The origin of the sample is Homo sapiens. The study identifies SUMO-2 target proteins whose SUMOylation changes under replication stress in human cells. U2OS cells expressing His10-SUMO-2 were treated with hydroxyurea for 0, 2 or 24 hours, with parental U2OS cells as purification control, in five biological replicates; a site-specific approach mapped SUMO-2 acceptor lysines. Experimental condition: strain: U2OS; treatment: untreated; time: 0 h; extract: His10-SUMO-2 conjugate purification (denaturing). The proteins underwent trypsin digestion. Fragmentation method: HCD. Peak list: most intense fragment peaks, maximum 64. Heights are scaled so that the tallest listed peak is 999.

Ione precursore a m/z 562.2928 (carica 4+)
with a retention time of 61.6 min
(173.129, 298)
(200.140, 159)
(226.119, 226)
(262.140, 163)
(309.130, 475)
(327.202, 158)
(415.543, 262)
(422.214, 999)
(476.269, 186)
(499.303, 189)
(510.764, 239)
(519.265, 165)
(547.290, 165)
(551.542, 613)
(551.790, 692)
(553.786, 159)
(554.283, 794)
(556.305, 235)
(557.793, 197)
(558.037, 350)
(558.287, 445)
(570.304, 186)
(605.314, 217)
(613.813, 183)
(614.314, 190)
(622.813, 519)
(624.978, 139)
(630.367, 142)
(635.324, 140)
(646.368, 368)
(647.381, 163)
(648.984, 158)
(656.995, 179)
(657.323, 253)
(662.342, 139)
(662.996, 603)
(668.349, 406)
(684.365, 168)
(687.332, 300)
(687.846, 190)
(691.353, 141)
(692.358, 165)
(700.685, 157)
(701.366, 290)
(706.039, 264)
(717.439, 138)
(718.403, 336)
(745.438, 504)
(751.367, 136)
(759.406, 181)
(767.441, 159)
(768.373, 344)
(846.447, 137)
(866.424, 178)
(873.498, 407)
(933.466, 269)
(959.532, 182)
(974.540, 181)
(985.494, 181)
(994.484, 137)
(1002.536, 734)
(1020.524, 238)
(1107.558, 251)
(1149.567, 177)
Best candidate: [+43.0058]-SIVRFVQEHSSSQGMRNIK - 0.99
Precursor mass error: +1.6 ppm; Matched intensity: 56%; Precursor neutral mass: 2245.142 Da
Ion assignments: 226.12 [b2-H2O] | 415.54 [y11+++] | 499.30 [b4] | 510.76 [y9++] | 554.28 [y10++] | 557.79 [parent-H2O++++] | 558.04 [parent-NH3++++] | 558.29 [parent-NH3++++ isotope] | 570.30 [b9++] | 605.31 [b10-NH3++] | 613.81 [b10++] | 614.31 [b10++ isotope] | 622.81 [y11++] | 624.98 [b16+++] | 635.32 [y16+++] | 646.37 [b5] | 657.32 [b11++] | 663.00 [b17+++] | 668.35 [y17+++] | 687.33 [y12++] | 700.69 [b18+++] | 701.37 [y6-NH3] | 706.04 [y18+++] | 717.44 [a6] | 718.40 [y6] | 745.44 [b6] | 751.37 [y13++] | 873.50 [b7] | 974.54 [a8] | 1002.54 [b8] | 1020.52 [y9] | 1107.56 [y10]